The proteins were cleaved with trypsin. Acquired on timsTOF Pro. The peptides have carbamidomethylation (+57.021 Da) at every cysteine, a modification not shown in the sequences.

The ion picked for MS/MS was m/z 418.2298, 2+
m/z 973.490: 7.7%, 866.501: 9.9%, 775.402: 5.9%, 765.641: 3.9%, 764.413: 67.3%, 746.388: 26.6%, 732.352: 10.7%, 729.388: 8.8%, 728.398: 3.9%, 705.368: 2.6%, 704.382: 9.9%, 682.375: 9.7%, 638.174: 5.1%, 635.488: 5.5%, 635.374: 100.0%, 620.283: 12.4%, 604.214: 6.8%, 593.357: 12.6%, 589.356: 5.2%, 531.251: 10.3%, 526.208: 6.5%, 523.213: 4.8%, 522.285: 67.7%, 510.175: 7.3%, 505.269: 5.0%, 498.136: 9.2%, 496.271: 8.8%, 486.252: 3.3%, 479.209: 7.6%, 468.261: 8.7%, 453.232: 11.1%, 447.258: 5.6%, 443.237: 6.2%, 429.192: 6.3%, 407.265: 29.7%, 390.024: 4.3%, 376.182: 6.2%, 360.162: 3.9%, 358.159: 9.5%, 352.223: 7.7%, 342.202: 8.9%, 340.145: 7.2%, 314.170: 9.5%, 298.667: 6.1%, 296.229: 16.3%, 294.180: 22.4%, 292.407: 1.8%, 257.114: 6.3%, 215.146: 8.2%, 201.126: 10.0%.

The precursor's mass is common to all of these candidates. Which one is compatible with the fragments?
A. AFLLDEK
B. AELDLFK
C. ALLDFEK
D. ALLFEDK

Candidate B: AELDLFK. Looking at matched b and y ions, we get 1 for A, 7 for B, 1 for C and 1 for D.

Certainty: near certain
Marked peaks:
ion	m/z
y2	294.180
y3	407.265
y4	522.285
y5	635.374
y6	764.413
b3	314.170
b4	429.192
y4-NH3	505.269
int(LDL)	342.202
int(ELD)	358.159
int(DLF)	376.182